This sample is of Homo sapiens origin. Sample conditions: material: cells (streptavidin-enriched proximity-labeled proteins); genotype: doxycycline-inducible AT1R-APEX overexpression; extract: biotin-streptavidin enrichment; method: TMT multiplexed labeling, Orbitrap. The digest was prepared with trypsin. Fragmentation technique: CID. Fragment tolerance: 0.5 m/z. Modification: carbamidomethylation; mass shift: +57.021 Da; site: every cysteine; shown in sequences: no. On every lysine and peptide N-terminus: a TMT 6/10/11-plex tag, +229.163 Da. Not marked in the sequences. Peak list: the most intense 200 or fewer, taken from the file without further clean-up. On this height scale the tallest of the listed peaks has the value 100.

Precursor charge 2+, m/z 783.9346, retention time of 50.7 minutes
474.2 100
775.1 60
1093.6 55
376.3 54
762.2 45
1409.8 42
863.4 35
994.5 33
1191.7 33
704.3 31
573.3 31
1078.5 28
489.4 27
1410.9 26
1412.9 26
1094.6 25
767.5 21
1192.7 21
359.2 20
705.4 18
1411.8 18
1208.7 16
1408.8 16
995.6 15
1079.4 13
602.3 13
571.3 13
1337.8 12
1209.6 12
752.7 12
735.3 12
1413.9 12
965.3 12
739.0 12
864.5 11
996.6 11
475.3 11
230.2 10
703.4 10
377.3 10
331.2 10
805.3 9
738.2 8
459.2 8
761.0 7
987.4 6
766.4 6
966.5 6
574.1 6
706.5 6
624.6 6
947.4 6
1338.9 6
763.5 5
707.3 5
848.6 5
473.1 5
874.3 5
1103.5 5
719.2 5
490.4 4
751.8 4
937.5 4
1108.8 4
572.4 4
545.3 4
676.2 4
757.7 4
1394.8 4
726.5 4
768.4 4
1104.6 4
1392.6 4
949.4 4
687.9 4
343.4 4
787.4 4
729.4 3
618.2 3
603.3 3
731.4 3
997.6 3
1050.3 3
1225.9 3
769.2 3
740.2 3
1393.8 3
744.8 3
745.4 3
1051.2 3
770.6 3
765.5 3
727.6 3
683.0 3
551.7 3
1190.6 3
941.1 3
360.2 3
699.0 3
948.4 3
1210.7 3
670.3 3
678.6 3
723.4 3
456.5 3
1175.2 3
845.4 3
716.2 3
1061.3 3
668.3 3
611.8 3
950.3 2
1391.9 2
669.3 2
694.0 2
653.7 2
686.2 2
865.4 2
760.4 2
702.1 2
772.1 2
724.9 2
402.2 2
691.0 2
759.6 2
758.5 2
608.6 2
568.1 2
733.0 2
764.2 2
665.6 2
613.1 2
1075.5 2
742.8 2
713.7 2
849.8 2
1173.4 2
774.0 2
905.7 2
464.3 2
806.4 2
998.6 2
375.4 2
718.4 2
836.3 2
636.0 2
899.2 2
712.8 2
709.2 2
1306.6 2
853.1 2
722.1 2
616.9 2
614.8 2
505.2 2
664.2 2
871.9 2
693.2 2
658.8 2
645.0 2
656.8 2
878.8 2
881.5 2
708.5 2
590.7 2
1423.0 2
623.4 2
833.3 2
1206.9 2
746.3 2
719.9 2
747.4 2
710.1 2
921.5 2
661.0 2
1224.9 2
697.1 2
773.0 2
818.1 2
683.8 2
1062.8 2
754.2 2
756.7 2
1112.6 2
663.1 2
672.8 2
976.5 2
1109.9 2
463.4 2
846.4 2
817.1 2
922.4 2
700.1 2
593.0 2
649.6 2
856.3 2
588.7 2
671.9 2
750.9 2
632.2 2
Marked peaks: y1 (376.3) | y2 (489.4) | y3 (602.3) | y5 (863.4) | y6 (994.5) | y7 (1093.6) | y8 (1208.7) | b1 (359.2) | b2 (474.2) | b3 (573.3) | b4 (704.3) | b5 (805.3) | b6 (965.3) | b7 (1078.5) | b8 (1191.7) | y4-NH3 (745.4) | y8-H2O (1190.6) | b5-H2O (787.4) | b6-H2O (947.4) | a1 (331.2) | a3 (545.3) | p-H2O++ (775.1) | b1 M+1 (360.2) | y1 M+1 (377.3) | b2 M+1 (475.3) | y2 M+1 (490.4) | b3 M+1 (574.1) | y3 M+1 (603.3) | b4 M+1 (705.4) | y4-NH3 M+1 (746.3) | b5 M+1 (806.4) | y5 M+1 (864.5) | b6-H2O M+1 (948.4) | y6 M+1 (995.6) | b7 M+1 (1079.4) | y7 M+1 (1094.6) | b8 M+1 (1192.7) | y8 M+1 (1209.6)
Sequences that fit:
1) EDVMTCLIK (confidence 0.99)
Explained intensity: 52%
Cleavages seen: 8 of 8
Source protein: 4'-phosphopantetheine phosphatase (PANK4, Q9NVE7)
Residues: 145-153
Species: Homo sapiens
Residues the ladder does not order: none